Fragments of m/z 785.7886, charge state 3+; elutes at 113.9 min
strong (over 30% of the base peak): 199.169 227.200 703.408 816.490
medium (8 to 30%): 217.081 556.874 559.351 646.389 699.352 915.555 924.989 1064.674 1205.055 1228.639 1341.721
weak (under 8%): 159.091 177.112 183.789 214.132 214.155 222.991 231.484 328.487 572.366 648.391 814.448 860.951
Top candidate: SEIGLDSGLKLDIVVIGSVVVSR
Estimated probability: 90%
PTMs: none
Theoretical neutral mass: 2354.3421 Da
Backbone bonds with an ion: 8 of 22
Species: Drosophila melanogaster
Observed mass: 2354.344 Da
Fragment annotation: {"703.408": "y7", "816.490": "y8", "915.555": "y9", "646.389": "y6", "1341.721": "b13", "217.081": "b2", "559.351": "y5", "1228.639": "b12"}

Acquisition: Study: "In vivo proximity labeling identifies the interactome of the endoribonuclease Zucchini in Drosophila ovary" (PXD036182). The sample was prepared from Drosophila melanogaster. Recorded for this sample: material: ovary; extract: streptavidin-enriched biotinylated peptides. The protein sample was treated with trypsin for digestion. Spectra from Orbitrap Eclipse, fragmentation method HCD.